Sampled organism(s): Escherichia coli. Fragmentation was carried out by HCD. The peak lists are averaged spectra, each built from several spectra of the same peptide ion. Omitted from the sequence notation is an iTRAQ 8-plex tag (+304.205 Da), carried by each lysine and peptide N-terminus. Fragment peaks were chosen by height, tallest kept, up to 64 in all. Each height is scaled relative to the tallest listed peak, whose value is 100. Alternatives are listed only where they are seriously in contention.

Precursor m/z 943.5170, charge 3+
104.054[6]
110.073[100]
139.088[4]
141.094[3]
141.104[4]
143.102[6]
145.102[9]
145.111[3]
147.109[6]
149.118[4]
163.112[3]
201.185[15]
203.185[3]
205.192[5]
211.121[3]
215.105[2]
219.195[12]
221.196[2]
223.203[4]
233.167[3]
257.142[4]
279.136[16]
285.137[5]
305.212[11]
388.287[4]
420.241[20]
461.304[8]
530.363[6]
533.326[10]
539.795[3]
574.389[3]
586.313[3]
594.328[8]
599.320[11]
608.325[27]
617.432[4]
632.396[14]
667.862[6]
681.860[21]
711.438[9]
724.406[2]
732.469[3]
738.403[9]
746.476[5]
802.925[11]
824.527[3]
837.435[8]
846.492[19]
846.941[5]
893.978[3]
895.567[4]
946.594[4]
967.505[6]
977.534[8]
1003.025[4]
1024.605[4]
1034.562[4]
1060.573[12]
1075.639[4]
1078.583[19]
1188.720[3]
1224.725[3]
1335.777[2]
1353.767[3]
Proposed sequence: DLVVDMTHFIESLEAIKPY
Probability: 99%
Next best: nothing close
Elemental formula: C116[13C]14H206N28[15N]2O37S; Calculated monoisotopic mass: 2827.5291 Da; Intensity explained: 72%; Protein match: Fumarate reductase iron-sulfur subunit (frdB, P0AC47)
Ion assignments: immonium M = 104.054 | immonium H = 110.073 | internal-VD = 215.105 | internal-HF-CO = 257.142 | y2 = 279.136 | internal-HF = 285.137 | cleaved tag = 305.212 | b1 = 420.241 | internal-KP = 530.363 | b2 = 533.326 | b8-H2O++ = 599.320 | b8++ = 608.325 | internal-AIK = 617.432 | b3 = 632.396 | b9++ = 681.860 | y3 = 711.438 | b10++ = 738.403 | internal-EAIK = 746.476 | b11++ = 802.925 | y4 = 824.527 | b12-H2O++ = 837.435 | b5 = 846.492 | b13-H2O++ = 893.978 | y5 = 895.567 | b14++ = 967.505 | b6 = 977.534 | b15++ = 1003.025 | y6 = 1024.605 | b7-H2O = 1060.573 | b7 = 1078.583 | y8 = 1224.725 | y9 = 1353.767